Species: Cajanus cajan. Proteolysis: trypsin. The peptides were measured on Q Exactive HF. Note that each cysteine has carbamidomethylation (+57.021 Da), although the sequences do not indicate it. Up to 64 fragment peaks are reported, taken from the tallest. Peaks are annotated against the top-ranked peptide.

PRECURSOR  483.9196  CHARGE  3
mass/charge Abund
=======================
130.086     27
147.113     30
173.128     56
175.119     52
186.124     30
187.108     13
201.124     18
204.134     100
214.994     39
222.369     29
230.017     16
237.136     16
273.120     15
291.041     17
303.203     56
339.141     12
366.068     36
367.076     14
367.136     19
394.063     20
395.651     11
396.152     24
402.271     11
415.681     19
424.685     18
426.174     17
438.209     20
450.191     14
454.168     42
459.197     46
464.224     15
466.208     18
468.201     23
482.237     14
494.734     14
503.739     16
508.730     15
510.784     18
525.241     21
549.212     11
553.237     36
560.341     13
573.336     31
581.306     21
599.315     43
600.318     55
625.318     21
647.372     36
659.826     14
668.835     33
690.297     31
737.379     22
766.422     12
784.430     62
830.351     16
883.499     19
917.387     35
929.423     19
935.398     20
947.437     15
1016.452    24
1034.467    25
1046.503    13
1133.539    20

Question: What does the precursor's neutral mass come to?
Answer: A neutral mass of 1448.737 Da follows from (m/z − 1.00728) × 3.

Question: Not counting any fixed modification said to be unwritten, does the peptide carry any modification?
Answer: No, there is none to report.

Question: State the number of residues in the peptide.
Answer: It has 15 residues.

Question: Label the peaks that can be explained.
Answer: y1 (147.113), y2 (204.134), y3 (303.203), y4 (402.271), y6 (560.341), y7 (647.372), y8 (784.430), y9 (883.499), y10^2 (510.784), y13^2 (625.318), y14^2 (668.835), b2 (201.124), b10 (947.437), y1-NH3 (130.086), y2-H2O (186.124), y2-NH3 (187.108), y8-H2O (766.422), y14-H2O^2 (659.826), b10-H2O (929.423), a2 (173.128), internal GGDH (367.136)

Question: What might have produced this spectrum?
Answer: LSGGDHVHSGTVVGK, 0.99

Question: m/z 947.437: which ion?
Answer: The ion b10 accounts for m/z 947.437: the first 10 residues (LSGGDHVHSG), charge 1+.

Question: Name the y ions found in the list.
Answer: y1, y2, y3, y4, y6, y7, y8, y9, y10, y13 and y14.